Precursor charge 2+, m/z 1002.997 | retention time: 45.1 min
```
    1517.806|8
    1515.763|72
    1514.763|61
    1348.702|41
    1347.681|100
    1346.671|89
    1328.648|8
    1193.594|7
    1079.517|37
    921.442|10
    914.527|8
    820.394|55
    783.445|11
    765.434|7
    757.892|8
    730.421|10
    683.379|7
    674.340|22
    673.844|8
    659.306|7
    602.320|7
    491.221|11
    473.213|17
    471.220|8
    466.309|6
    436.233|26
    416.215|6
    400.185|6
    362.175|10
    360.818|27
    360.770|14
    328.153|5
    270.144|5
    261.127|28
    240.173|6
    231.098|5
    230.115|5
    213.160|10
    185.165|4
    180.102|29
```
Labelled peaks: {"231.10": "internal TE", "261.13": "b2", "270.14": "internal ATP", "328.15": "internal TEP", "362.18": "b3", "436.23": "y3", "473.21": "b4-H2O", "491.22": "b4", "659.31": "b6", "673.84": "y13++", "757.89": "y15++", "820.39": "y7", "921.44": "y8", "1079.52": "y10", "1328.65": "y13-H2O", "1346.67": "y13", "1347.68": "y13 13C", "1514.76": "y15", "1515.76": "y15 13C"}
Top hit: LM(ox)TEPAPGISATPATDNFR
Confidence: strong
Modifications: oxidation on M2
Formula: C86H137N23O30S
Monoisotopic mass: 2003.9622 Da
Cleavages seen: 8 of 18
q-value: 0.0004
Source protein: Probable ubiquitin-conjugating enzyme E2 N (ube2n, Q86K32)
Position in protein: 15-33
Residues the ladder does not order: L1-M2, P5-A6, P7-I9, S10-A11, P13-D16, N17-R19

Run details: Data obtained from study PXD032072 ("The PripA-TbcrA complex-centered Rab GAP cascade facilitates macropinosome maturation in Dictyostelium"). The sample was sourced from Dictyostelium discoideum. Anti-GFP immunoprecipitation from cell lysates, SDS-PAGE, lane cut into three slices, in-gel trypsin digestion; Easy-nLC1000 C18 120 min gradient, Q Exactive top-15 DDA HCD. The protease used was trypsin. Setup: Q Exactive, HCD.